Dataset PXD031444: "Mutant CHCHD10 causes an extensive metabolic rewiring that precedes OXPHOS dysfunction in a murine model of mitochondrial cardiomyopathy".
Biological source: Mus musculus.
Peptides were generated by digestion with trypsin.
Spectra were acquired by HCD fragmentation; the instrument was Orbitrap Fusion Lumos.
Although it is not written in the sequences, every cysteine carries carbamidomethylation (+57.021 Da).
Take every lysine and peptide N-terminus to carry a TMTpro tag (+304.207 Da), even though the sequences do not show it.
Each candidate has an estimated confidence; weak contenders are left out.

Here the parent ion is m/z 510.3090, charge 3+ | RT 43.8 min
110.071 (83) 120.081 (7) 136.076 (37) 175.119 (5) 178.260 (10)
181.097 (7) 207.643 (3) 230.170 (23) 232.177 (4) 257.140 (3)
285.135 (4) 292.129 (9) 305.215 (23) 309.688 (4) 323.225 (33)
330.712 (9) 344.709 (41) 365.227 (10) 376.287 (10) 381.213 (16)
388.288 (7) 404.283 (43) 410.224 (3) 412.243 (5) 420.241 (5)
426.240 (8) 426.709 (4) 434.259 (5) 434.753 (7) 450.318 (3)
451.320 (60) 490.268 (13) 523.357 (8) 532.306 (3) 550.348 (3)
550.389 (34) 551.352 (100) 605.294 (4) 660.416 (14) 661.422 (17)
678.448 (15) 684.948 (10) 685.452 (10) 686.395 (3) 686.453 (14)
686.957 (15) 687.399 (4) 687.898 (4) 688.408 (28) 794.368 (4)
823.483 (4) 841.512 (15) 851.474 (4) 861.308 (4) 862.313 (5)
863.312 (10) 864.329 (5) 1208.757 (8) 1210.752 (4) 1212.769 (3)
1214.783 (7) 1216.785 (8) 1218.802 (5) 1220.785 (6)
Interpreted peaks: Imm-H 110.071, Imm-F 120.081, Imm-Y 136.076, internal-FH-CO 257.140, internal-FH 285.135, internal-YQ 292.129, cleaved tag 305.215, b3^2 344.709, a1 376.287, b1 404.283, b4^2 426.240, y1 451.320, b5^2 490.268, a2 523.357, y2 550.389, b2 551.352, a3 660.416, y3-NH3 661.422, y3 678.448, b3 688.408, a4 823.483, y4 841.512, b4 851.474
Candidates:
1) VFHYQVK (secure, 99%)
Modified residues: only the fixed ones | Molecular formula: C61[13C]14H115N13[15N]4O16 | Precursor mass error: -0.5 ppm | Measured neutral mass: 1527.905 Da | Stretches of unproven order: none